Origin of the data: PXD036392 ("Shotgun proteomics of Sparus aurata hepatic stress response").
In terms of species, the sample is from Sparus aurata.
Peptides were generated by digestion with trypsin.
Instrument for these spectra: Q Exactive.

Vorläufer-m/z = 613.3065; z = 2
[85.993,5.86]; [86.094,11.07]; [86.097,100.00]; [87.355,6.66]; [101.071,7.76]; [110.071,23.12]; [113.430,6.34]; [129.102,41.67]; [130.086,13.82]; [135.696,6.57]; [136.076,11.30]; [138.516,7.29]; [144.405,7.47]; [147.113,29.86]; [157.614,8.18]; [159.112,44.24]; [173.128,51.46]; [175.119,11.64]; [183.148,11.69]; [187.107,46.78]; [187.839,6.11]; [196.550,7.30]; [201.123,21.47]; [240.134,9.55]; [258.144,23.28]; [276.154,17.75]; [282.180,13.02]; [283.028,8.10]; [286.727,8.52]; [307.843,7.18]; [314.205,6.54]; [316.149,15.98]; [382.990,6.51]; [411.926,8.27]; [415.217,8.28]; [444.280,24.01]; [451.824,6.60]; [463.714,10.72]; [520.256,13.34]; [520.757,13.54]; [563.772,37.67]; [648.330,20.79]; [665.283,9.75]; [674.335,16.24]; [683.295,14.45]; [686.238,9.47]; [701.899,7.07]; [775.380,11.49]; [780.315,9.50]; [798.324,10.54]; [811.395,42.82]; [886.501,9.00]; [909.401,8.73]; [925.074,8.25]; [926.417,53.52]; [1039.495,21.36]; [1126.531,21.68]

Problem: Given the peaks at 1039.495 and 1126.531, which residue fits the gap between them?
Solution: The gap is 87.036, which matches serine (S), residue mass 87.032.

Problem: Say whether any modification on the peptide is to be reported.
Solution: No.

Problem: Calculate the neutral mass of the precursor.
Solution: (m/z − 1.00728) × 2 = 1224.598 Da.

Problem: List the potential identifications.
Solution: VSLDYSREEK [near certain, 99%]

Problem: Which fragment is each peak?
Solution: 86.097 [Imm-L/I]; 129.102 [y1-H2O+]; 130.086 [y1-NH3+]; 136.076 [Imm-Y]; 147.113 [y1+]; 159.112 [a2+]; 173.128 [internal SL-CO]; 187.107 [b2+]; 201.123 [internal SL]; 258.144 [y2-H2O+]; 276.154 [y2+]; 282.180 [b3-H2O+]; 316.149 [internal SLD]; 415.217 [b4+]; 463.714 [y7++]; 520.256 [y8++]; 520.757 [y8++ M+1]; 563.772 [y9++]; 648.330 [y5+]; 811.395 [y6+]; 909.401 [y7-NH3+]; 926.417 [y7+]; 1039.495 [y8+]; 1126.531 [y9+]